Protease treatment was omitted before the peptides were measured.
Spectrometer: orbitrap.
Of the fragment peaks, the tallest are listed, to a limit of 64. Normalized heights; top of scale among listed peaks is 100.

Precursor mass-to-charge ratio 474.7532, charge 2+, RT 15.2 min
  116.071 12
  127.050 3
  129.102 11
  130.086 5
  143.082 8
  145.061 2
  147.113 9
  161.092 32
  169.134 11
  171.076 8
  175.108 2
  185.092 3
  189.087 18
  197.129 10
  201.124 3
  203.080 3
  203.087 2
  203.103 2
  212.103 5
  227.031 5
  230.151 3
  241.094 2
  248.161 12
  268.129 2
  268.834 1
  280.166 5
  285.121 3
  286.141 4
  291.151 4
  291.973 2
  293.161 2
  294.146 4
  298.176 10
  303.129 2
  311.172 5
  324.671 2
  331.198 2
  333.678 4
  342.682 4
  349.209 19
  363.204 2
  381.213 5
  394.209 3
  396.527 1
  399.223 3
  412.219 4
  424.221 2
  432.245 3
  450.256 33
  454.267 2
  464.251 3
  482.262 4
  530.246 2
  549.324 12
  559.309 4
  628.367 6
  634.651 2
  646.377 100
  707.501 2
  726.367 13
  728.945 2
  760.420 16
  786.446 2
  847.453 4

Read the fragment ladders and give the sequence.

Given a precursor m/z of 474.7532 and a charge of 2+, the neutral mass equals 947.492 Da.

y fragments, read from the C-terminus, starting with one water and one proton (19.018):
y1 147.113: +128.095 = K
y2 248.161: +101.048 = T
y3 349.209: +101.048 = T
y4 450.256: +101.047 = T
y5 549.324: +99.068 = V
y6 646.377: +97.053 = P
y7 760.420: +114.043 = N
y8 847.453: +87.033 = S
Last y -> MH+ (whole peptide): 101.05 = T

Start at 1.007 (a proton) and follow the b series from the N-terminus:
b2 189.087: +188.080 = a gap that could be G + M, or S + T
b3 303.129: +114.042 = N

The sequence assigned to this spectrum is TSNPVTTTK, and its computed mass is 947.492 Da.

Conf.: confident, 99%
Assigned peaks:
147.113 y1 +K
248.161 y2 +T
349.209 y3 +T
450.256 y4 +T
549.324 y5 +V
646.377 y6 +P
760.420 y7 +N
847.453 y8 +S
189.087 b2 +TS
303.129 b3 +N
129.102 y1-H2O
130.086 y1-NH3
230.151 y2-H2O
331.198 y3-H2O
432.245 y4-H2O
628.367 y6-H2O
171.076 b2-H2O
285.121 b3-H2O
161.092 a2
169.134 int(PV-CO)
175.108 int(TT-CO)
185.092 int(TT-H2O)
197.129 int(PV)
201.124 int(VT)
203.103 int(TT)
212.103 int(NP)
280.166 int(PVT-H2O)
298.176 int(PVT)
311.172 int(NPV)
399.223 int(PVTT)
412.219 int(NPVT)